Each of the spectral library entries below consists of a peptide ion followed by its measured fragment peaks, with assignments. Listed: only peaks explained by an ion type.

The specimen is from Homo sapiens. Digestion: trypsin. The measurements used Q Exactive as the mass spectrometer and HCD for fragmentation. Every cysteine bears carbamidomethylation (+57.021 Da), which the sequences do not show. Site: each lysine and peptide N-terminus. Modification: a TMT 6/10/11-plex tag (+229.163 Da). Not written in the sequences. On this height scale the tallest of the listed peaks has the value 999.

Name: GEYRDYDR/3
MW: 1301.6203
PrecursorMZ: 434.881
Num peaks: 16
136.076 616 imm Y
158.092 233 y1-NH3
175.119 999 y1
230.170 726 tag ion
273.119 101 y2-NH3
287.191 178 b1
354.158 42 y5-NH3++
388.239 313 a2
416.234 510 b2
425.716 266 b5++
444.203 290 y6++
453.208 306 y3
564.762 129 b7++
568.236 224 y4
579.298 96 b3
870.374 96 y6-NH3
Match probability: 99%

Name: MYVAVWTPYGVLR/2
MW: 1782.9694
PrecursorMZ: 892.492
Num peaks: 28
136.076 44 imm Y
159.092 107 imm W
175.119 277 y1
230.170 999 tag ion
233.128 105 internal PY-CO
261.123 45 internal PY
271.176 50 y2-NH3
318.146 181 internal PYG
333.216 331 a1
361.210 604 b1
417.213 133 internal PYGV
524.274 503 b2
595.347 49 a3
623.343 339 b3
687.384 136 y6-NH3
694.380 430 b4
704.409 159 y6
793.448 299 b5
805.463 44 y7
991.535 190 y8
1080.579 40 b7
1081.574 53 b7 isotope
1090.607 60 y9
1161.641 287 y10
1260.707 53 y11
1261.715 60 y11 isotope
1423.782 179 y12
1424.788 179 y12 isotope
Match probability: 99%

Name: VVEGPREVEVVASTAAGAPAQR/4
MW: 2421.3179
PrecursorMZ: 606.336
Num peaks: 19
158.092 49 y1-NH3
175.119 302 y1
230.170 504 tag ion
236.137 105 y4++
297.156 125 internal PAQ
374.215 55 y3
454.241 139 y4-NH3
471.267 373 y4
542.305 136 y5
557.349 95 b3
599.325 630 y6
612.843 839 b9++
662.377 999 b10++
670.365 410 y7
711.911 557 b11++
741.398 168 y8
747.429 345 b12++
781.943 201 b13-H2O++
832.464 119 b14-H2O++
Match probability: 99%

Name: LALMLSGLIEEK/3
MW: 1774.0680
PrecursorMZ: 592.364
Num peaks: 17
230.170 488 tag ion
315.260 92 a1
343.255 178 b1
376.276 484 y1
414.292 340 b2
487.308 115 y2-H2O
505.319 615 y2
527.376 878 b3
616.351 131 y3-H2O
634.361 815 y3
658.416 999 b4
747.445 355 y4
771.500 296 b5
840.519 75 b6-H2O
858.534 185 b6
897.544 264 b7-H2O
915.553 494 b7
Match probability: 99%